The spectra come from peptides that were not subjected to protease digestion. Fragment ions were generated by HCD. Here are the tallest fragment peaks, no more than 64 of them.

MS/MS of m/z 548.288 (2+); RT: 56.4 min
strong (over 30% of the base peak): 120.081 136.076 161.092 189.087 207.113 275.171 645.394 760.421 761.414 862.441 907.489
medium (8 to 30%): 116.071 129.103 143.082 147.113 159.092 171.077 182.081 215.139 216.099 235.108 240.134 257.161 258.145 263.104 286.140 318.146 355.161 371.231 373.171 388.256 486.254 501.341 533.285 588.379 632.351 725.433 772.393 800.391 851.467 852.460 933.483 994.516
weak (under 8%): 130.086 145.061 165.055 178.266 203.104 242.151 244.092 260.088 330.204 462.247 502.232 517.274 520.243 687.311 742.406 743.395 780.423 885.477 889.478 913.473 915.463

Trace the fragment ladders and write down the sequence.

Precursor (2+) at m/z 548.288: neutral mass 1094.561 Da.

Take water plus a proton (19.018) as the start and read the y series from the C-terminus:
y1 147.113: +128.095 = K
y2 275.171: +128.058 = Q
y3 388.256: +113.085 = L/I
y4 501.341: +113.085 = L/I
y6 645.394: +144.053 = a gap, perhaps G + S
y7 760.421: +115.027 = D
y8 907.489: +147.068 = F
y9 994.516: +87.027 = S
Delta mass, final y ion to intact peptide (MH+): 101.05 = T

Partial sequence: TSFD[144.053]LLQK. Read L as L or I.

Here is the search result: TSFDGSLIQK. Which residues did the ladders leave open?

- GS: calculated 144.053, observed 144.053
Its calculated mass is 1094.561 Da, and the precursor gives 1094.561.

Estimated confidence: 99%
Identified fragments:
120.08 immonium F
129.10 y1-H2O
130.09 y1-NH3
145.06 internal-GS
147.11 y1
161.09 a2
171.08 b2-H2O
189.09 b2
242.15 internal-IQ
257.16 y2-H2O
258.15 y2-NH3
260.09 internal-DGS
263.10 internal-FD
275.17 y2
318.15 b3-H2O
371.23 y3-NH3
373.17 internal-DGSL
388.26 y3
501.34 y4
645.39 y6
742.41 y7-H2O
743.40 y7-NH3
760.42 y7
889.48 y8-H2O
907.49 y8
994.52 y9
Likely interfering peptide: YATEVAWTR, 2+, precursor 548.78. Ions: b2 235.11, y3 462.25, y4 533.29, y5 632.35, y7 862.44, y8 933.48